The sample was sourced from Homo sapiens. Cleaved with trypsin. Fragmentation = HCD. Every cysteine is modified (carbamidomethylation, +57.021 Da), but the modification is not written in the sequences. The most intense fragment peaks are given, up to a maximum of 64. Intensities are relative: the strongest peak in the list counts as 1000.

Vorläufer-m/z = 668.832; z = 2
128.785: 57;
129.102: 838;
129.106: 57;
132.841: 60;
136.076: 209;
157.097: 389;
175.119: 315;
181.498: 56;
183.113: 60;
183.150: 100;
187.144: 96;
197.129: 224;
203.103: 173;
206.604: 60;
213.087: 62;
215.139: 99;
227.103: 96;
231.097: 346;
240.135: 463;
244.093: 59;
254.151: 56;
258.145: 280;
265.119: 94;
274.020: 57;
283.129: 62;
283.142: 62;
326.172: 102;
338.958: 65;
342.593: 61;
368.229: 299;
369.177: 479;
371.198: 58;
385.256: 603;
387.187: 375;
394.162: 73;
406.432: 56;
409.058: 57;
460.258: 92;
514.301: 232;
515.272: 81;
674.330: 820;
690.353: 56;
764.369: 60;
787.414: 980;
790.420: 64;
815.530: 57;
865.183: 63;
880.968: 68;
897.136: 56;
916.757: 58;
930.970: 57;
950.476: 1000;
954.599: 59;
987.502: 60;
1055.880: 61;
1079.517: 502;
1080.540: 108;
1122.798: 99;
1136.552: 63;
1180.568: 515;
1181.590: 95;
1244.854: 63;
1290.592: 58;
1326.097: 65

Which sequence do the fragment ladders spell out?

The precursor is at m/z 668.832, its charge is 2+, and its neutral mass is 1335.649 Da.

y ions, from the C-terminus, starting at water plus a proton (19.018):
y1 175.119: +156.101 = R
y3 385.256: +210.137 = a gap consistent with L/I + P
y4 514.301: +129.045 = E
y5 674.330: +160.029 = C(+57.02)
y6 787.414: +113.084 = L/I
y7 950.476: +163.062 = Y
y8 1079.517: +129.041 = E
y9 1180.568: +101.051 = T
Last y ion to whole peptide (MH+): 156.09 = a gap consistent with R, or G + V

Start at 1.007 (a proton) and follow the b series from the N-terminus:
b? 157.097: +156.090 = a gap consistent with R, or G + V
b? 258.145: +101.048 = T
b? 387.187: +129.042 = E

Combined: <gap 156.090>TEYLCE<gap 210.137>R. These steps give only the mass of each gap. I and L are not distinguished.

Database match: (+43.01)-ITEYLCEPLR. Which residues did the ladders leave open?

Gap 156.090 -> (+43.01)-I (156.090)
Gap 210.137 -> PL (210.137)
Peptide mass: 1335.649 Da (calculated).

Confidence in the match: high
Identified fragments: 129.102 a1; 136.076 immonium Y; 157.097 b1; 175.119 y1; 203.103 int. TE-28; 213.087 int. TE-18; 227.103 int. EP; 231.097 int. TE; 240.135 b2-18; 258.145 b2; 368.229 y3-17; 369.177 b3-18; 385.256 y3; 387.187 b3; 394.162 int. TEY; 514.301 y4; 674.330 y5; 787.414 y6; 950.476 y7; 1079.517 y8; 1180.568 y9